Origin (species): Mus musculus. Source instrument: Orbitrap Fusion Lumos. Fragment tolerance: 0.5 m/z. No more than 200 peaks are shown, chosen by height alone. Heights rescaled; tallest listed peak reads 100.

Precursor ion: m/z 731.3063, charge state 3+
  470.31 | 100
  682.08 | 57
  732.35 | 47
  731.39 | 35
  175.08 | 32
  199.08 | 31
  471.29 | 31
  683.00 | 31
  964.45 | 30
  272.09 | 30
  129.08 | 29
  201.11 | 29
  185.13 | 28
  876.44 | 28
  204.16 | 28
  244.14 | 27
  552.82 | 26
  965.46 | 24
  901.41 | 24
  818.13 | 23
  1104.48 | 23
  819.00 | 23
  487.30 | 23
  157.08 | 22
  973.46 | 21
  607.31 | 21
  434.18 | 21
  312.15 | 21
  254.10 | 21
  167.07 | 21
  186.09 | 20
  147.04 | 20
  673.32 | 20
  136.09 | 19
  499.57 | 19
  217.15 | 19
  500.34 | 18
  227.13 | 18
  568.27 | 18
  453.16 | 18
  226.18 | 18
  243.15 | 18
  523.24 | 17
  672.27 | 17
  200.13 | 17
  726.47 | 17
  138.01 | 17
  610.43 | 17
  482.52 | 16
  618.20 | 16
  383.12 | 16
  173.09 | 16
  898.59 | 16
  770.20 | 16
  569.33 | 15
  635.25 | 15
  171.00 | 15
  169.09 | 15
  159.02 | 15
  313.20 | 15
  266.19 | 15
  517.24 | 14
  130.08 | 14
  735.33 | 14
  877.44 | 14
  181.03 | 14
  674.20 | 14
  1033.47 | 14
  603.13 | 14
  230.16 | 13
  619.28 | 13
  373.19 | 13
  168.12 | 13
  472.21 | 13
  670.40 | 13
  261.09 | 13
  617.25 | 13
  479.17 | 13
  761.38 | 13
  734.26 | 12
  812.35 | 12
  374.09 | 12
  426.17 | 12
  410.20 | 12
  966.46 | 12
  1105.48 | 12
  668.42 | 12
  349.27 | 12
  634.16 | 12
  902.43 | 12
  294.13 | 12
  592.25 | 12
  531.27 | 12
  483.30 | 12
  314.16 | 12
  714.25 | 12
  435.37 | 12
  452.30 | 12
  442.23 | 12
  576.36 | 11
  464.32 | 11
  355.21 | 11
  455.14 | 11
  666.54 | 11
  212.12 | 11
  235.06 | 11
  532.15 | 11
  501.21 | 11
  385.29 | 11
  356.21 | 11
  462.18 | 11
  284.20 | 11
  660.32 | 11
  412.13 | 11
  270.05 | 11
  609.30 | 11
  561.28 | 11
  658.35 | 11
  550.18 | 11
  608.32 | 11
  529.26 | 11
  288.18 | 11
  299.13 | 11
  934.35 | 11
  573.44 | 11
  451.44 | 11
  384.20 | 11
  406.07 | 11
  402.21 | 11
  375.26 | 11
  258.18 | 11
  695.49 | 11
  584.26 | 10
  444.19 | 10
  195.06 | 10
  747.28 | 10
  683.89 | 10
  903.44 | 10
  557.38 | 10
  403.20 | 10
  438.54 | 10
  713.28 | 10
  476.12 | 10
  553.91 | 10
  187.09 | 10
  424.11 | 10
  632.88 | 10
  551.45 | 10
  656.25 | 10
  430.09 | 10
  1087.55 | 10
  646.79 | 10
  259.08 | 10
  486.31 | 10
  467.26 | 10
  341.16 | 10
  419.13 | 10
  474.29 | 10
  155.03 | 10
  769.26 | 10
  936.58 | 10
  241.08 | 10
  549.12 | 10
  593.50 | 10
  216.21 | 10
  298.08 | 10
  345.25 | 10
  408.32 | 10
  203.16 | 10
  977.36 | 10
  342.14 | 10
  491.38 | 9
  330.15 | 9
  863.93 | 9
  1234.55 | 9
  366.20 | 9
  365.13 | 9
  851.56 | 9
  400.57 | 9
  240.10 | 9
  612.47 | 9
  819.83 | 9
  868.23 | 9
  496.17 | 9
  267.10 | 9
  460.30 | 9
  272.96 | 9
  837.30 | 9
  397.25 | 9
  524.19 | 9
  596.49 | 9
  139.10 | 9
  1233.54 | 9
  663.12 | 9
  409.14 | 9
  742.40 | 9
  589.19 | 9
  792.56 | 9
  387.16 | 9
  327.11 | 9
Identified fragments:
175.08,y1
373.19,y3
470.31,y4
607.31,y5
964.45,y8
217.15,b2
330.15,b3
199.08,b2-H2O
471.29,y4 M+1
608.32,y5 M+1
Possible identities:
- ESLEPSSMEAS(ph)PEMHPPTR (0.99)
Mods: phosphorylation on S11
Precursor mass error: +0.4 ppm
Source protein: Brain-enriched guanylate kinase-associated protein (Begain, Q68EF6)
Position in protein: 550-568
Protein's organism: Mus musculus
Precursor neutral mass: 2190.897 Da
Order not fixed by the main ion series: E1-S2, E4-S11, P12-M14, P17-T18